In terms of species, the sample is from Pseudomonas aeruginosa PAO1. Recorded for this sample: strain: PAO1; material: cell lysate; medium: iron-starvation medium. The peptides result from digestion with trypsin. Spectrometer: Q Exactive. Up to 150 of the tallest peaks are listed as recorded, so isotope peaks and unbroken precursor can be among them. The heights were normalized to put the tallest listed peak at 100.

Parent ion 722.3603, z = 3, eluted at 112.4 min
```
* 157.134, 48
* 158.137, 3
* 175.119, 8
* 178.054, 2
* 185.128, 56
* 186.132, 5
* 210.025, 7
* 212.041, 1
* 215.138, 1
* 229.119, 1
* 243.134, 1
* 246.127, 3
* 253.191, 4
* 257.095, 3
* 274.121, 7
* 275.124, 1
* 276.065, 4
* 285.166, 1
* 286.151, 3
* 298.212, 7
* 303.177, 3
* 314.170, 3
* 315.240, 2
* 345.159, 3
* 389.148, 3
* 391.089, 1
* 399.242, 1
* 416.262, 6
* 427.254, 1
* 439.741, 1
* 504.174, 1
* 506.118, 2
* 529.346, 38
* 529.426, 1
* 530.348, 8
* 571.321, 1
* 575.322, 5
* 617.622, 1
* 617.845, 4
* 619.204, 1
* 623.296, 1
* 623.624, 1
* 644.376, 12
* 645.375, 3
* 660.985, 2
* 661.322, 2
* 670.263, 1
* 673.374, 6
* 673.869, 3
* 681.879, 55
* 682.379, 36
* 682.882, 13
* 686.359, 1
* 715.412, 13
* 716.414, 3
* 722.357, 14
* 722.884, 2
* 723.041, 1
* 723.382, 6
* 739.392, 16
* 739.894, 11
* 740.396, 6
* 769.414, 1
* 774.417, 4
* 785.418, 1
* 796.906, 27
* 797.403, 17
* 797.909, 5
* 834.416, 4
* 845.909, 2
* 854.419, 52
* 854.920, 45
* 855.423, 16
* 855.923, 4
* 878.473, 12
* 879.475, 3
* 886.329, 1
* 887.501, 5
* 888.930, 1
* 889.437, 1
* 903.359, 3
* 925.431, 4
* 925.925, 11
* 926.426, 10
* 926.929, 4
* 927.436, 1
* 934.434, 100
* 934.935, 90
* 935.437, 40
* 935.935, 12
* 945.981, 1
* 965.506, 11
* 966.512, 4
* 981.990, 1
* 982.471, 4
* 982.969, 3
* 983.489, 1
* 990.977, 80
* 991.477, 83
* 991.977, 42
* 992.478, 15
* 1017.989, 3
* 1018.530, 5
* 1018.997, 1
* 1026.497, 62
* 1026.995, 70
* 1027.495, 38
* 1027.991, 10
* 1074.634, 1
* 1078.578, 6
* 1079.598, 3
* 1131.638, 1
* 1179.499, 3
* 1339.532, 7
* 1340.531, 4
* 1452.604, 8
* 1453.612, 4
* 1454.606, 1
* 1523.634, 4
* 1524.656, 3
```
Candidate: IALC[Carbamidomethyl]DDDQRLSYADLLQR, high
Modified residues: carbamidomethylation on C4; Molecular formula: C91H149N27O32S; Error: +0.4 ppm; Intensity explained: 91%; Bond coverage: 16 of 17; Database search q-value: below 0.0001; Source protein: Pyochelin synthase PchD (pchD, Q9HWG3); Protein positions: 51-68; Organism: Pseudomonas aeruginosa; Order not shown by the fragments: R9-L10
Identified fragments:
  934.434 y15^2
  934.935 y15^2 iso1
  991.477 y16^2 iso1
  990.977 y16^2
  1026.995 y17^2 iso1
  1026.497 y17^2
  185.128 b2
  681.879 y11^2
  854.419 y14^2
  157.134 a2
  854.920 y14^2 iso1
  991.977 y16^2 iso2
  935.437 y15^2 iso2
  1027.495 y17^2 iso2
  529.346 y4
  682.379 y11^2 iso1
  796.906 y13^2
  797.403 y13^2 iso1
  739.392 y12^2
  855.423 y14^2 iso2
  992.478 y16^2 iso3
  722.357 parent^3
  682.882 y11^2 iso2
  715.412 y6
  878.473 y7
  935.935 y15^2 iso3
  644.376 y5
  739.894 y12^2 iso1
  925.925 y15-NH3^2
  965.506 y8
  1027.991 y17^2 iso3
  926.426 y15-NH3^2 iso1
  530.348 y4 iso1
  175.119 y1
  274.121 LC[Carbamidomethyl] internal
  298.212 b3
  740.396 y12^2 iso2
  416.262 y3
  186.132 b2 iso1
  797.909 y13^2 iso2
  855.923 y14^2 iso3
  982.471 y16-NH3^2
  617.845 y10^2
  925.431 y15-H2O^2
  966.512 y8 iso1
  926.929 y15-NH3^2 iso2
  276.065 C[Carbamidomethyl]D internal
  246.127 LC[Carbamidomethyl]-CO internal
  303.177 y2
  389.148 LC[Carbamidomethyl]D internal
  158.137 a2 iso1
  286.151 y2-NH3
  879.475 y7 iso1
  645.375 y5 iso1
  1017.989 y17-NH3^2
  982.969 y16-NH3^2 iso1
  716.414 y6 iso1
  345.159 ALC[Carbamidomethyl] internal
  506.118 C[Carbamidomethyl]DDD internal
  661.322 y16^3 iso1
  660.985 y16^3
  845.909 y14-NH3^2
  391.089 C[Carbamidomethyl]DD internal
  927.436 y15-NH3^2 iso3
  623.624 y15^3 iso1
  275.124 LC[Carbamidomethyl] internal iso1
  504.174 LC[Carbamidomethyl]DD internal
  623.296 y15^3
  229.119 DL internal
  439.741 y7^2
  285.166 y2-H2O